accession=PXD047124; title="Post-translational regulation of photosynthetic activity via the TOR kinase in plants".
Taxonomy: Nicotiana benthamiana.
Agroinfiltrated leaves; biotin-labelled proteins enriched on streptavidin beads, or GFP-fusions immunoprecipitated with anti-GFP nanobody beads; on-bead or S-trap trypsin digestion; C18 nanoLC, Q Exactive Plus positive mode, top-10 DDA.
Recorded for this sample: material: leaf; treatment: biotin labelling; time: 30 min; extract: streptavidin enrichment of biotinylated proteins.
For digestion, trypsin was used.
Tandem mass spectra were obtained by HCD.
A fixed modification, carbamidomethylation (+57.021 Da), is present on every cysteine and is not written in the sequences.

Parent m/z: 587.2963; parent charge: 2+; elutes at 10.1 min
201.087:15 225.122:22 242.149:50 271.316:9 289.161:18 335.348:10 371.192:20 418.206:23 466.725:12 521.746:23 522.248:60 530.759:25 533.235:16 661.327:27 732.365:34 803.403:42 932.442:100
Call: IQEAAKDENR - 0.99
Formula: C47H80N16O19
Intensity explained: 96%
Backbone bonds with an ion: 8 of 9
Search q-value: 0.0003
Neutral mass: 1172.578 Da
Order not shown by the fragments: N9-R10
Assigned peaks:
| m/z | ion |
|---|---|
| 289.161 | y2 +NR |
| 418.206 | y3 +E |
| 533.235 | y4 +D |
| 661.327 | y5 +K |
| 732.365 | y6 +A |
| 803.403 | y7 +A |
| 932.442 | y8 +E |
| 466.725 | y8++ |
| 530.759 | y9++ +Q |
| 242.149 | b2 +IQ |
| 371.192 | b3 +E |
| 521.746 | y9-H2O++ |
| 522.248 | y9-NH3++ |
| 225.122 | b2-NH3 |
| 201.087 | internal EA |